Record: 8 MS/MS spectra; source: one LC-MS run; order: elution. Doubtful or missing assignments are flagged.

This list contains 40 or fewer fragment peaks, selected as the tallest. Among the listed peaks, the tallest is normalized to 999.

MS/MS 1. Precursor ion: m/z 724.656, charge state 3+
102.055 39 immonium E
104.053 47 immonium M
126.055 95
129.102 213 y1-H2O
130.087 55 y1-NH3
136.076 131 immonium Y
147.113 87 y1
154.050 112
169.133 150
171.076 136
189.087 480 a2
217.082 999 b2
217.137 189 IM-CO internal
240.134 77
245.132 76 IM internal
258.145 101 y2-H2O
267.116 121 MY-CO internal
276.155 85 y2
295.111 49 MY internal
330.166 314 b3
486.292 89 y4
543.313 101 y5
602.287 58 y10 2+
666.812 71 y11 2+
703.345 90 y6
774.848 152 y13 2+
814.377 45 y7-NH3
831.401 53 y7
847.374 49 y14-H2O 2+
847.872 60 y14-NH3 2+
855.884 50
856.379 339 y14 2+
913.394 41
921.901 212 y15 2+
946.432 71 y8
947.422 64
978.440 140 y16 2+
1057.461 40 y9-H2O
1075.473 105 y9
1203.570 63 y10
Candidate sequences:
1. SEIMYTDEKQ(+0.98)DQC(+57.02)GPLEK (98%)
Molecular formula: C90H142N22O36S2
Theoretical neutral mass: 2170.9399 Da
Protein's organism: Equus caballus
Precursor neutral mass: 2170.946 Da

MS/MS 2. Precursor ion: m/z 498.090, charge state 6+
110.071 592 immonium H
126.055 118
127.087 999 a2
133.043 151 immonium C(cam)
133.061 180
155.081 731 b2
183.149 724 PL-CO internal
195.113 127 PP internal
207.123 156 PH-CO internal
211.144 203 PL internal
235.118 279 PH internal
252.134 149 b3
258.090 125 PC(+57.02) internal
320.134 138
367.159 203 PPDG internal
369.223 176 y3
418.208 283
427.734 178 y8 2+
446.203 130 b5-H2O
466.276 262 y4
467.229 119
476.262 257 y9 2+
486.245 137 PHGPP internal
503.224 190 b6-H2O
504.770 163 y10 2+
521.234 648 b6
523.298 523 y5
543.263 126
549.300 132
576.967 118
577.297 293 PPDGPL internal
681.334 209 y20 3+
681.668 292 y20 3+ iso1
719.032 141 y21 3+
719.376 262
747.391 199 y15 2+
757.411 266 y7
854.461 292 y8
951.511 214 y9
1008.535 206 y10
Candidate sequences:
1. GPPPDGPLPLGPC(+57.02)PHGPPPHGPPPHGPPPR isolated at M+1 (90%)
Molecular formula: C137H200N40O34S
Theoretical neutral mass: 2981.4871 Da
Protein's organism: Equus caballus
Precursor neutral mass: 2982.496 Da (M+1 peak)

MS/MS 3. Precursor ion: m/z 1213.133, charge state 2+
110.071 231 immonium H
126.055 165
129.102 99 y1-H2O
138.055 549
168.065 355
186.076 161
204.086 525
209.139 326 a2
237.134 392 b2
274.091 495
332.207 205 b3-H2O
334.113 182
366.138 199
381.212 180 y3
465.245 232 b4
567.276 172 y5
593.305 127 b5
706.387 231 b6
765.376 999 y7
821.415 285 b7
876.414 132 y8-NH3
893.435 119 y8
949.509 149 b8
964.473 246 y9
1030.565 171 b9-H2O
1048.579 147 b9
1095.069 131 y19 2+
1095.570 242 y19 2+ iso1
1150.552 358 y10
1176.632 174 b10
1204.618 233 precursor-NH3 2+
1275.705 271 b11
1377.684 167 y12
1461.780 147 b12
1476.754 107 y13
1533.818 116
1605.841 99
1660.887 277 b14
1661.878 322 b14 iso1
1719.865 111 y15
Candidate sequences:
1. HVLN(+0.98)QIDKVQVWAQPTGESFK (95%)
Molecular formula: C110H169N29O33
Theoretical neutral mass: 2424.2438 Da
Protein's organism: Equus caballus
Precursor neutral mass: 2424.251 Da

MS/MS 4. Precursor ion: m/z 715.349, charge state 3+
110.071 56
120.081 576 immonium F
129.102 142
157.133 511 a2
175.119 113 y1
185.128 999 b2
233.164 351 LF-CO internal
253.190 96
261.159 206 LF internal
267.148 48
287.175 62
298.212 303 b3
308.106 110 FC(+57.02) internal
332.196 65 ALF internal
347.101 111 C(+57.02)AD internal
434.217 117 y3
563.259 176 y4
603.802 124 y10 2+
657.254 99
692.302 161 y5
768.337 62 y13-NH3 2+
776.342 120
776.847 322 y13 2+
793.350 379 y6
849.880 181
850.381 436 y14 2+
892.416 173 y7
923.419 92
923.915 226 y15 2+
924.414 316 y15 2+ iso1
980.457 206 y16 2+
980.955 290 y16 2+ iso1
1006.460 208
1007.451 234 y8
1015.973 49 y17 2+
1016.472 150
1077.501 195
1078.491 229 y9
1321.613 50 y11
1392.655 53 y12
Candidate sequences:
1. IALFFC(+57.02)ADKAN(+0.98)VTEEQMR (90%)
Molecular formula: C93H146N24O30S2
Theoretical neutral mass: 2143.0078 Da
Protein's organism: Equus caballus
Precursor neutral mass: 2143.025 Da

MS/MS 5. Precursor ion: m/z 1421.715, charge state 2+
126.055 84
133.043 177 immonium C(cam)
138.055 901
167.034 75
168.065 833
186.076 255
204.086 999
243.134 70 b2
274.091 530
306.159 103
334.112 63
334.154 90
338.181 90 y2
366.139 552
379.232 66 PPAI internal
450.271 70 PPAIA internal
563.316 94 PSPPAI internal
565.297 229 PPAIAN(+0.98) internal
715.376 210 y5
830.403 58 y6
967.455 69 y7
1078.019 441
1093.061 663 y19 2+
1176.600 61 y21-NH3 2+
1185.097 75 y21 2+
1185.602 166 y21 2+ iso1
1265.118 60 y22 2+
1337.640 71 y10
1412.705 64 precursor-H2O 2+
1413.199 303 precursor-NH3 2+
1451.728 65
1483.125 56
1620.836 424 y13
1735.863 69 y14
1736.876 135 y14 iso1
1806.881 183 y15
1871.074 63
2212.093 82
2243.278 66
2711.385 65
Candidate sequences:
1. EIAC(+57.02)PSPPAIAN(+0.98)GIILEQHDTYIYR (90%)
Molecular formula: C127H196N32O40S
Theoretical neutral mass: 2841.4007 Da
Precursor neutral mass: 2841.415 Da

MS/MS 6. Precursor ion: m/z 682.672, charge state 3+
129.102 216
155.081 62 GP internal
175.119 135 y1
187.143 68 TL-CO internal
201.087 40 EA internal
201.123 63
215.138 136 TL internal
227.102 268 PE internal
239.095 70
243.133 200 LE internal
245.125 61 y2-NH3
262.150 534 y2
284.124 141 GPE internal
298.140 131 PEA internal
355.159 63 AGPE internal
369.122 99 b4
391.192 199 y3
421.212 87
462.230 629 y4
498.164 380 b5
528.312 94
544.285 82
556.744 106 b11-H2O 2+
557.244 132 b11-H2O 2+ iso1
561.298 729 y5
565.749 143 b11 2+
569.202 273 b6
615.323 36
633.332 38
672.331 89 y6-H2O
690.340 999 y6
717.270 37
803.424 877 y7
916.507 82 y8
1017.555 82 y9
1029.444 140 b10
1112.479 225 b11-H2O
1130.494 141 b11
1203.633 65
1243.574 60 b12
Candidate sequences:
1. C(+39.99)AGPEAFKGQTLLEVAESR (70%)
Precursor neutral mass: 2044.994 Da

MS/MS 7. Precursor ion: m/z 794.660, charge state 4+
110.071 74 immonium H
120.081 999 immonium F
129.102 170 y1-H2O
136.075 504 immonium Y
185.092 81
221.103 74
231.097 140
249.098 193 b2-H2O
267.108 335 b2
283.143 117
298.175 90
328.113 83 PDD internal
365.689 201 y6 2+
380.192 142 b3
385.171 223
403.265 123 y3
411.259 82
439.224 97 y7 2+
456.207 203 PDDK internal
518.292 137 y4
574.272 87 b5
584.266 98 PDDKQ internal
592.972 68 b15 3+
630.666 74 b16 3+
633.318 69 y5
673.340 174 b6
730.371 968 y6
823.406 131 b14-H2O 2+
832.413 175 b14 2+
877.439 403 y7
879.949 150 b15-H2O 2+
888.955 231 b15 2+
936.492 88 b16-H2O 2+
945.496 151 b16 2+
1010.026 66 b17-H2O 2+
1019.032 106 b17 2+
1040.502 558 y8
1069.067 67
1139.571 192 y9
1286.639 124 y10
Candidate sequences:
1. EHIGHVWFTKDP(+15.99)SIILFVYFPDDKQK (50%)
2. EHIGHVW(+15.99)FTKDPSIILFVYFPDDKQK (20%)
Positional isomers that this scan does not fully resolve.
Precursor neutral mass: 3174.611 Da

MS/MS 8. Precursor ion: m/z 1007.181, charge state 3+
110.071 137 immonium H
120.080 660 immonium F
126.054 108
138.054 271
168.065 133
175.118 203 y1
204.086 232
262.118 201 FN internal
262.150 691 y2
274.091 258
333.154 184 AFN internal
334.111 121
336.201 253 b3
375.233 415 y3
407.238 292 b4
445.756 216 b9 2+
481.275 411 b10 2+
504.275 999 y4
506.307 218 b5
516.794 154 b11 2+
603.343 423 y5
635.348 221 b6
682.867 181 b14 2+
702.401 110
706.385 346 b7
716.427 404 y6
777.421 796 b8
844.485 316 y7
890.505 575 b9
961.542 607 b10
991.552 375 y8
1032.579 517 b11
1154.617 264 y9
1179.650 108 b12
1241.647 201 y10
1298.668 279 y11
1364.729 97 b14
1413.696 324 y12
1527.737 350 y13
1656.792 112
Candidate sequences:
1. VVHAVEAALAAFNAQNN(+0.98)GSYFQLVEISR (98%)
Molecular formula: C135H207N37O42
Theoretical neutral mass: 3018.5199 Da
Protein's organism: Equus caballus
Precursor neutral mass: 3018.521 Da

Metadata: Taxonomy: Equus caballus. Recorded for this sample: material: pregnant mare serum gonadotropin product; product: company D. The sample was digested using trypsin. Acquisition instrument: Q Exactive.